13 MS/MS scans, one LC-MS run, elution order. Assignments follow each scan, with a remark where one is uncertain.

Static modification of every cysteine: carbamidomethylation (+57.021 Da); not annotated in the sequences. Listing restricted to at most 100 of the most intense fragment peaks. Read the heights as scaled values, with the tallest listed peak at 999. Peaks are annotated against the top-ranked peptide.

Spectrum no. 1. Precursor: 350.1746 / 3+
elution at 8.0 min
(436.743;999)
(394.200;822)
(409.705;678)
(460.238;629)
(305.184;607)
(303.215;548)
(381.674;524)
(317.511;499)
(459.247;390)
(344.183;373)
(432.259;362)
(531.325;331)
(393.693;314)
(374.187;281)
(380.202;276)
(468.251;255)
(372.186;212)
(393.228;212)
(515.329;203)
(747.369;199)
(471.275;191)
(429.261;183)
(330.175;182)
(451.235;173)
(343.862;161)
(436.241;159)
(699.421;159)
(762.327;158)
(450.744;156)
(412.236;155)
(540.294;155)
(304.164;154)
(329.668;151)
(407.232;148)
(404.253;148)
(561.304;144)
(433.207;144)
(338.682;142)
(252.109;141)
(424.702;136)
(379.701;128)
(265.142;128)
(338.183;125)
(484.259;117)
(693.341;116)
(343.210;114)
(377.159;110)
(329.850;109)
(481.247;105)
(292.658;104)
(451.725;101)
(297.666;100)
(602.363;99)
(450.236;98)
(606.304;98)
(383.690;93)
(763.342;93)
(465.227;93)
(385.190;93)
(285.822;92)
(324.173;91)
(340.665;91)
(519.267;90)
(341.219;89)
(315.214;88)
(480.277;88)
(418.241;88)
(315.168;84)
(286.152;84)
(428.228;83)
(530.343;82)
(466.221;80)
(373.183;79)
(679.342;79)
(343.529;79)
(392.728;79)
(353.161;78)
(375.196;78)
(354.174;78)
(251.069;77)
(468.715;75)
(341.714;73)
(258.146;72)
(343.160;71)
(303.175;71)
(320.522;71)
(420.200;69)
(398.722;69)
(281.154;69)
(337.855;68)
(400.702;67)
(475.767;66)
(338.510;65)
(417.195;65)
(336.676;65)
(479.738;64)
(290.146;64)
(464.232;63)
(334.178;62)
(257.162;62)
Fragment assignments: {"304.164": "y2", "433.207": "y3", "561.304": "y4", "281.154": "y4(2+)", "747.369": "y6", "374.187": "y6(2+)", "409.705": "y7(2+)", "459.247": "y8(2+)", "373.183": "b7(2+)", "286.152": "y2-18", "336.676": "y5-18(2+)", "400.702": "y7-18(2+)", "450.236": "y8-18(2+)"}
Suggested sequence: MVAGEKEER (90%)
Theoretical neutral mass: 1047.5019 Da

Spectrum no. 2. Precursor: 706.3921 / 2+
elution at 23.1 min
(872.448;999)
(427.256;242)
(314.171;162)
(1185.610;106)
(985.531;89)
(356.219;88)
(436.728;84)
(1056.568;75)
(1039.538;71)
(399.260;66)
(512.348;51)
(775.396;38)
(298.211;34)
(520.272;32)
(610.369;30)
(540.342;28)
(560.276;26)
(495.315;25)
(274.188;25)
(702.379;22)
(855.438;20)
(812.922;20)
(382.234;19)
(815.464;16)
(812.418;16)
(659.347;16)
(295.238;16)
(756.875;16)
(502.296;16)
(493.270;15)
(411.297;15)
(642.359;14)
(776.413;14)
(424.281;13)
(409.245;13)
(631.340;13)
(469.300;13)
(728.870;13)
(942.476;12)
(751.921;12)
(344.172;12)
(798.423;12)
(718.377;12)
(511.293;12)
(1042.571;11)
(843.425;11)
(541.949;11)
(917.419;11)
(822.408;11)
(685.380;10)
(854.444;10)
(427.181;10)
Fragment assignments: {"274.188": "y2", "502.296": "y4", "631.340": "y5", "718.377": "y6", "775.396": "y7", "872.448": "y8", "436.728": "y8(2+)", "985.531": "y9", "493.270": "y9(2+)", "1056.568": "y10", "1185.610": "y11", "356.219": "b3", "427.256": "b4", "540.342": "b5", "854.444": "y8-18", "1039.538": "y10-17", "520.272": "y10-17(2+)", "409.245": "b4-18", "399.260": "a4", "512.348": "a5", "314.171": "LEA internal"}
Suggested sequence: ILEALPGSEVEVR (99%)
Theoretical neutral mass: 1410.7718 Da

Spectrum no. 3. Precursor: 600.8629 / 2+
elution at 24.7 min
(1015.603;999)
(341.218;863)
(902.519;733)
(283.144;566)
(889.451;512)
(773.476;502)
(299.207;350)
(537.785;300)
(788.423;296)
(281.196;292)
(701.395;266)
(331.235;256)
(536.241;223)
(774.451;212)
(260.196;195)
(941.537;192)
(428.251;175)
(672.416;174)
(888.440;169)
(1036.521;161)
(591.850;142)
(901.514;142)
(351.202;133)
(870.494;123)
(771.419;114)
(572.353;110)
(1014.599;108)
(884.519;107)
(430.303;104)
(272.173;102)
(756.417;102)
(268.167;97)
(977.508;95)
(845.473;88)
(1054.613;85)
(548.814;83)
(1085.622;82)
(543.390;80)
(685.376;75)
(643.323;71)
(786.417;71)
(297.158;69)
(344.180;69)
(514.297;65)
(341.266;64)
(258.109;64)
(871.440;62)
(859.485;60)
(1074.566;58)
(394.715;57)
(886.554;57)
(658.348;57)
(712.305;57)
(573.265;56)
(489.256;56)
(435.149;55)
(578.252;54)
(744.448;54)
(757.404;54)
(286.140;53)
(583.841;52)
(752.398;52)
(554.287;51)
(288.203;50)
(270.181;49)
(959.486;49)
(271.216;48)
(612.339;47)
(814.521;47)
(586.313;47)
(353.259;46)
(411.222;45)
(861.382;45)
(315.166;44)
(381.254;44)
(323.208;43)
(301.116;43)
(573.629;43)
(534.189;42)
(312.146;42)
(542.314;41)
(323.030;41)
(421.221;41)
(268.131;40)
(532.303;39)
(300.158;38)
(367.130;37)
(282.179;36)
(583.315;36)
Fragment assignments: {"260.196": "y2", "331.235": "y3", "430.303": "y4", "543.390": "y5", "773.476": "y7", "902.519": "y8", "1015.603": "y9", "572.353": "y10(2+)", "299.207": "b3", "428.251": "b4", "658.348": "b6", "771.419": "b7", "870.494": "b8", "941.537": "b9", "1054.613": "b10", "884.519": "y8-18", "281.196": "b3-18", "282.179": "b3-17", "411.222": "b4-17", "271.216": "a3", "344.180": "LET internal"}
Suggested sequence: GKLETELVALK (99%)
Theoretical neutral mass: 1199.7125 Da

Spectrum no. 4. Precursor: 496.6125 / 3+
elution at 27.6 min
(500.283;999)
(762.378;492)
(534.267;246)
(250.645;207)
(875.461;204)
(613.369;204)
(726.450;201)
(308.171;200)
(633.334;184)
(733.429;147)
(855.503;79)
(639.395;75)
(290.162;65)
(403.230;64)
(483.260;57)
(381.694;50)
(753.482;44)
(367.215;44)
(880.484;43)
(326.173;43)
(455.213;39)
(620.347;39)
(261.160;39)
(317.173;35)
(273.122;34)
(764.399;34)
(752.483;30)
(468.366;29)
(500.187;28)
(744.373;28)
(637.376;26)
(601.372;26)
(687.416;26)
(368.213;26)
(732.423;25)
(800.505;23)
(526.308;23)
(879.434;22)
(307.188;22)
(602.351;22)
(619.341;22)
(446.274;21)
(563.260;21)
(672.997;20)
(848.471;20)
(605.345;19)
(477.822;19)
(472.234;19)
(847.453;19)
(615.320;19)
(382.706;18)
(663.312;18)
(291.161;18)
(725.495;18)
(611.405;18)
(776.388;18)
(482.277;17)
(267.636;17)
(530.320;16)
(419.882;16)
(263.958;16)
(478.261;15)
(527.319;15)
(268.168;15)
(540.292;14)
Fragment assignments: {"403.230": "y3", "500.283": "y4", "250.645": "y4(2+)", "613.369": "y5", "307.188": "y5(2+)", "726.450": "y6", "855.503": "y7", "308.171": "b3", "534.267": "b5", "267.636": "b5(2+)", "633.334": "b6", "317.173": "b6(2+)", "762.378": "b7", "381.694": "b7(2+)", "875.461": "b8", "273.122": "y2-17", "482.277": "y4-18", "483.260": "y4-17", "290.162": "b3-18", "615.320": "b6-18", "744.373": "b7-18", "605.345": "a6", "268.168": "AVP internal", "326.173": "VPE internal", "455.213": "PEVE internal"}
Suggested sequence: HAVPEVELLPLDR (99%)
Theoretical neutral mass: 1486.8144 Da

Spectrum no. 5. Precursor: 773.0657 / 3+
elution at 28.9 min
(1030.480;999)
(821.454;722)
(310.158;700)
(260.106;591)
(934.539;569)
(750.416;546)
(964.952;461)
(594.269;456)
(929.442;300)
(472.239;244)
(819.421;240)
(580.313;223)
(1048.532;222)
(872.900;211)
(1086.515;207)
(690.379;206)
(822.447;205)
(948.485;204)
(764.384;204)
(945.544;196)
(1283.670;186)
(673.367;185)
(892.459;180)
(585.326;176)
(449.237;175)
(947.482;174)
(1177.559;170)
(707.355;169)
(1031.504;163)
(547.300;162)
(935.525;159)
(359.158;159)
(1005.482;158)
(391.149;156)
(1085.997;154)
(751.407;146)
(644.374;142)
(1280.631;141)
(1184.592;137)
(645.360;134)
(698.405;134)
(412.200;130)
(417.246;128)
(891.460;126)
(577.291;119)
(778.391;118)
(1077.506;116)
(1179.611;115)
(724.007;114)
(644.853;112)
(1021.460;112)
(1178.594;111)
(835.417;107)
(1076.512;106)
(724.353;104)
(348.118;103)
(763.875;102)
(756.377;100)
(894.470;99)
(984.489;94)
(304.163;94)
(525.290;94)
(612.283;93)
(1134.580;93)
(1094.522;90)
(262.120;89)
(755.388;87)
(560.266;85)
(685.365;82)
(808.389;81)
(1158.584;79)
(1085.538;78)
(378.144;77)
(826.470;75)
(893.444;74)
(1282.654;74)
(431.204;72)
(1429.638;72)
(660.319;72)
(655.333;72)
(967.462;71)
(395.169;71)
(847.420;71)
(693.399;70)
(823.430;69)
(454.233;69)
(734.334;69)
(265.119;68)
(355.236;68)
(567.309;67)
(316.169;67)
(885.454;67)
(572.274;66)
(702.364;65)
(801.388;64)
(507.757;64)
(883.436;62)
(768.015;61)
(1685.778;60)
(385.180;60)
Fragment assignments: {"449.237": "y4", "577.291": "y5", "690.379": "y6", "819.421": "y7", "947.482": "y8", "1048.532": "y9", "359.158": "b3", "472.239": "b4", "585.326": "b5", "698.405": "b6", "826.470": "b7", "560.266": "y5-17", "1031.504": "y9-17", "801.388": "y14-18(2+)", "454.233": "b4-18", "567.309": "b5-18", "948.485": "y8 isotope"}
Suggested sequence: TEQLLLQSQDLTQELQSQSK (90%)
Theoretical neutral mass: 2316.1809 Da
Probably mixed in: MQMALESVDHTAASIEEEAEK, 3+, precursor 773.69. Ions: b2 260.106, b3 391.149, y9 1005.482, y10 1076.512, y11 1177.559

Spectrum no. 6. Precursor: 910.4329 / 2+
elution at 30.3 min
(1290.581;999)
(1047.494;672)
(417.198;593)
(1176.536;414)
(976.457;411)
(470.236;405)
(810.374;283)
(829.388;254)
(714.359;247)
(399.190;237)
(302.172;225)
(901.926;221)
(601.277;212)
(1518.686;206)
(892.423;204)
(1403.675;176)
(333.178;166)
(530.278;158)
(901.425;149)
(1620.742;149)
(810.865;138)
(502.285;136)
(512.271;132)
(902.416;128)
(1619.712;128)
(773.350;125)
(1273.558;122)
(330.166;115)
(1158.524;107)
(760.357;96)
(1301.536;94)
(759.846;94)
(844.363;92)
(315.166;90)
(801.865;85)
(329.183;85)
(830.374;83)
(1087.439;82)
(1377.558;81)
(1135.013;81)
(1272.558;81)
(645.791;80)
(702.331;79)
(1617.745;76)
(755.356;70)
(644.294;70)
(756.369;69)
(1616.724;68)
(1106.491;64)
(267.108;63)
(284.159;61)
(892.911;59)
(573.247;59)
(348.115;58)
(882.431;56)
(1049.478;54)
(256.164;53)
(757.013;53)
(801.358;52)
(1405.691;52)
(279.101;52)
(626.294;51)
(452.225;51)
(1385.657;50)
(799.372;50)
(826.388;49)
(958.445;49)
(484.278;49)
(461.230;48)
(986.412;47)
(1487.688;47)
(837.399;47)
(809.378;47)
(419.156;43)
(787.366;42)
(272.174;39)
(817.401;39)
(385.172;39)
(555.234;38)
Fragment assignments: {"333.178": "y3", "470.236": "y4", "601.277": "y5", "714.359": "y6", "829.388": "y7", "976.457": "y8", "1047.494": "y9", "1176.536": "y10", "1290.581": "y11", "645.791": "y11(2+)", "1403.675": "y12", "702.331": "y12(2+)", "1518.686": "y13", "759.846": "y13(2+)", "810.374": "y14(2+)", "302.172": "b3", "417.198": "b4", "530.278": "b5", "1106.491": "b10", "1487.688": "b13", "1616.724": "b14", "315.166": "y3-18", "452.225": "y4-18", "958.445": "y8-18", "1158.524": "y10-18", "1272.558": "y11-18", "1273.558": "y11-17", "1385.657": "y12-18", "801.358": "y14-18(2+)", "801.865": "y14-17(2+)", "284.159": "b3-18", "399.190": "b4-18", "512.271": "b5-18", "755.356": "b7-18", "826.388": "b8-18", "502.285": "a5", "901.425": "precursor-18(2+)", "901.926": "precursor-17(2+)", "267.108": "HE internal", "330.166": "LTD internal"}
Suggested sequence: SLTDINEAFDLMHEGK (99%)
Theoretical neutral mass: 1818.8458 Da

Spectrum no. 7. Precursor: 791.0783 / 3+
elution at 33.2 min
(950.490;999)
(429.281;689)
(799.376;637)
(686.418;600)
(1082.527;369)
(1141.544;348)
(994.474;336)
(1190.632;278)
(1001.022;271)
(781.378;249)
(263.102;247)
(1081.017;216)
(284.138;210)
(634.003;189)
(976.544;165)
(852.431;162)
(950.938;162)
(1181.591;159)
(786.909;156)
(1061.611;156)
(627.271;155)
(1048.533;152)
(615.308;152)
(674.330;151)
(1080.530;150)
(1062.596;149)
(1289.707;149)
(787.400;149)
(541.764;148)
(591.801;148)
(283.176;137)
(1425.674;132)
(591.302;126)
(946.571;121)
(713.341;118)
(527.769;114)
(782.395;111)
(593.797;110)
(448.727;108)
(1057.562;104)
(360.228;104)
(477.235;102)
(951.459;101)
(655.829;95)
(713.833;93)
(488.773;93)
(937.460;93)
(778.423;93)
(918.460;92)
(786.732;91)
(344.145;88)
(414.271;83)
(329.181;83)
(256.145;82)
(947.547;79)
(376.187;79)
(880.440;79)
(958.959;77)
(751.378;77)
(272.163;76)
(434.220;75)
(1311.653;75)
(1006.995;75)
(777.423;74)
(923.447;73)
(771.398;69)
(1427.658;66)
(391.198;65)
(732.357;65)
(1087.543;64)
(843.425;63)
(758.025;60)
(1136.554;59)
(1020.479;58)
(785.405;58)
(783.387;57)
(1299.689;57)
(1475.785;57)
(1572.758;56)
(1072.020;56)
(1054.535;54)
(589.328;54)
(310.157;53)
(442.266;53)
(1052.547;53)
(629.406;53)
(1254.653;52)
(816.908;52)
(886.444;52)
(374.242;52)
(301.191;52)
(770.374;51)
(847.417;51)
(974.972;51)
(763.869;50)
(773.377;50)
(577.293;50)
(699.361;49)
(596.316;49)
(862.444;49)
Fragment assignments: {"429.281": "y4", "629.406": "y6", "686.418": "y7", "946.571": "y9", "1061.611": "y10", "1190.632": "y11", "1289.707": "y12", "1475.785": "y13", "786.909": "y14(2+)", "615.308": "b5", "448.727": "b8(2+)", "1082.527": "b9", "541.764": "b9(2+)", "1181.591": "b10", "591.302": "b10(2+)", "655.829": "b11(2+)", "1425.674": "b12", "713.341": "b12(2+)", "1572.758": "b13", "843.425": "b14(2+)", "778.423": "y14-17(2+)", "781.378": "b7-18", "391.198": "b7-18(2+)", "1054.535": "a9", "785.405": "precursor-17(3+)", "283.176": "PGK internal", "344.145": "VED internal", "376.187": "DFL internal", "591.801": "b10(2+) isotope"}
Suggested sequence: RLEESPSPWVEDFLGTVPGKK (99%)
Theoretical neutral mass: 2370.2220 Da
Probably mixed in: LGTGLFGGEGFIMQR, 2+, precursor 791.91. Ions: b4 329.181, y3 434.220, b5 442.266, y7 880.440, y8 937.460, y9 994.474, y10 1141.544, y12 1311.653

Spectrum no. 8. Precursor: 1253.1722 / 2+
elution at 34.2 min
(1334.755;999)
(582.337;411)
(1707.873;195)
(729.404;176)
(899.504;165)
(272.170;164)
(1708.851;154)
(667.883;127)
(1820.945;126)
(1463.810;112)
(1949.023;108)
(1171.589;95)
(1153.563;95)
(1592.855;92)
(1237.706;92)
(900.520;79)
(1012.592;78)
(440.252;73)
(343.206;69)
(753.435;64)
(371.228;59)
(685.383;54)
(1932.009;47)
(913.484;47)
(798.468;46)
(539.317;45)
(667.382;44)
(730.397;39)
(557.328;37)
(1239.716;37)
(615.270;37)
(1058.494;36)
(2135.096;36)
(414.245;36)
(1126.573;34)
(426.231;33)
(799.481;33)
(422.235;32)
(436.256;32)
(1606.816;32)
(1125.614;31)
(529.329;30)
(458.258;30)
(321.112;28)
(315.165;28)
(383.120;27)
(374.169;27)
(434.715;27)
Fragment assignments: {"272.170": "y2", "343.206": "y3", "414.245": "y4", "582.337": "y6", "729.404": "y7", "899.504": "y9", "1012.592": "y10", "1237.706": "y12", "1334.755": "y13", "667.883": "y13(2+)", "1463.810": "y14", "1592.855": "y15", "1707.873": "y16", "1820.945": "y17", "1949.023": "y18", "2135.096": "y20", "371.228": "b4", "458.258": "b5", "557.328": "b6", "685.383": "b7", "798.468": "b8", "913.484": "b9", "1171.589": "b11", "1606.816": "b15", "1932.009": "y18-17", "440.252": "b5-18", "539.317": "b6-18", "667.382": "b7-18", "1153.563": "b11-18", "315.165": "SVQ internal", "436.256": "PPQL internal"}
Suggested sequence: LTGVSVQLDEEPPQLGLFPAAAPR (99%)
Theoretical neutral mass: 2504.3275 Da

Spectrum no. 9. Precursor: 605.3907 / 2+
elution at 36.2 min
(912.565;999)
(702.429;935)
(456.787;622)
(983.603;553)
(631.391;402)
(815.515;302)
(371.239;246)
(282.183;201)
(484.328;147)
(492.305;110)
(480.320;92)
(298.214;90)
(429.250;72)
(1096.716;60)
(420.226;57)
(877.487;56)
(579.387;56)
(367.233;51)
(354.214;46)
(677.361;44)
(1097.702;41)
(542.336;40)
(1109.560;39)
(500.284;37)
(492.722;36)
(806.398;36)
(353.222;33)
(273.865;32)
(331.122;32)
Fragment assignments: {"371.239": "y3", "484.328": "y4", "631.391": "y5", "702.429": "y6", "815.515": "y7", "912.565": "y8", "456.787": "y8(2+)", "983.603": "y9", "492.305": "y9(2+)", "298.214": "b3", "579.387": "b6", "354.214": "y3-17", "282.183": "LAP internal", "429.250": "PIAF internal", "542.336": "PIAFI internal"}
Suggested sequence: ILAPIAFIPVR (99%)
Theoretical neutral mass: 1208.7645 Da

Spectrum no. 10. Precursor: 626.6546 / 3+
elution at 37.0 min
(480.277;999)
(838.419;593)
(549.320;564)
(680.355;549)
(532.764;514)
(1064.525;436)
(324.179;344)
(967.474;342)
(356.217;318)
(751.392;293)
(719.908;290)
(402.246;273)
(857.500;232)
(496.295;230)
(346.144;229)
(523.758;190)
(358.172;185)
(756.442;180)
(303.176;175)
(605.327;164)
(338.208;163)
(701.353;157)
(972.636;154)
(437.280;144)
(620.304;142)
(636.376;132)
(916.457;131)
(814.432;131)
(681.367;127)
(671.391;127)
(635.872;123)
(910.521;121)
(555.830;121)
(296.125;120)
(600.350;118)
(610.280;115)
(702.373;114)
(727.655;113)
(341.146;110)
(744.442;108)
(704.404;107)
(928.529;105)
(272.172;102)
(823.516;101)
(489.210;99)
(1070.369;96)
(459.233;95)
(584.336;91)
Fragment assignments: {"303.176": "y2", "402.246": "y3", "549.320": "y4", "680.355": "y5", "751.392": "y6", "838.419": "y7", "967.474": "y8", "1064.525": "y9", "532.764": "y9(2+)", "356.217": "b3", "701.353": "b6", "814.432": "b7", "523.758": "y9-18(2+)", "338.208": "b3-18", "437.280": "b4-18", "346.144": "VMD internal"}
Suggested sequence: ELLVMDLPESAMFVQR (99%)
Theoretical neutral mass: 1876.9427 Da

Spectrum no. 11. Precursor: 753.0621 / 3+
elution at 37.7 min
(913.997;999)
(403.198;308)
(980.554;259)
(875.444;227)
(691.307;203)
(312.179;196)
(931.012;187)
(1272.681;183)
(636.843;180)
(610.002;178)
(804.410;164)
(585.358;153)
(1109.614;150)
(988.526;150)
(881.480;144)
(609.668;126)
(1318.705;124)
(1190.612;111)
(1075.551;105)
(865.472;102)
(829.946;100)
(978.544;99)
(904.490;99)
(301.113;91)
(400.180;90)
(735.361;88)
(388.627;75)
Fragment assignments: {"585.358": "y5", "1075.551": "y9", "1190.612": "y10", "1318.705": "y11", "829.946": "y14(2+)", "865.472": "y15(2+)", "913.997": "y16(2+)"}
Suggested sequence: [Gln->pyro-Glu]-QYGVPAINLKDFDVEPDIIK (90%)
Theoretical neutral mass: 2256.1678 Da

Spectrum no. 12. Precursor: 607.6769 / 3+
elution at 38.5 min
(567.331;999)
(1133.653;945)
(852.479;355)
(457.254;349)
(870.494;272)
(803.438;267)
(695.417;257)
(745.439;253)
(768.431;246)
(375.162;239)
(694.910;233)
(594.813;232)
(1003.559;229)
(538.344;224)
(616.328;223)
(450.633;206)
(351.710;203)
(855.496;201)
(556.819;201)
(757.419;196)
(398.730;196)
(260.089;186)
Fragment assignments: {"538.344": "y4", "852.479": "y6", "1133.653": "y9", "567.331": "y9(2+)", "694.910": "y12(2+)", "768.431": "y13(2+)", "695.417": "y12(2+) isotope"}
Suggested sequence: ITAM[Oxidation]VGVPALWQLLHR (90%)
Theoretical neutral mass: 1820.0131 Da

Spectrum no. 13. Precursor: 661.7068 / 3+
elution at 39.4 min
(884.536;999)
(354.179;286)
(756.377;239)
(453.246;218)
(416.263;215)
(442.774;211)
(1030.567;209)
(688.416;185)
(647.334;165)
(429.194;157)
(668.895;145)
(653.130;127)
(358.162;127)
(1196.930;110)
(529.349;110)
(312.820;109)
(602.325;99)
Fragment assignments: {"688.416": "y5", "884.536": "y7", "442.774": "y7(2+)", "668.895": "y12(2+)", "647.334": "b6", "354.179": "PGAQ internal", "453.246": "PGAQV internal"}
Suggested sequence: LSDFALPGAQVPVLITWR (60%)

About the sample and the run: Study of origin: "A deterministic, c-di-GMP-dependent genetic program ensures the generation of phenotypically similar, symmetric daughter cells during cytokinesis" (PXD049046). Material from Myxococcus xanthus was analysed. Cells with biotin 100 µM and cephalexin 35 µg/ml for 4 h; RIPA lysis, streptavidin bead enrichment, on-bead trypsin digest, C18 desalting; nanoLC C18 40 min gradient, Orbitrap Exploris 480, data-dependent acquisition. Conditions of this sample: material: cells; treatment: biotin 100 µM and cephalexin 35 µg/ml; time: 4 h; medium: 1% CTT liquid medium; extract: streptavidin enrichment of biotinylated proteins, on-bead tryptic digest. Digest: trypsin. The mass spectrometer used was Orbitrap Exploris 480, with HCD as the fragmentation method.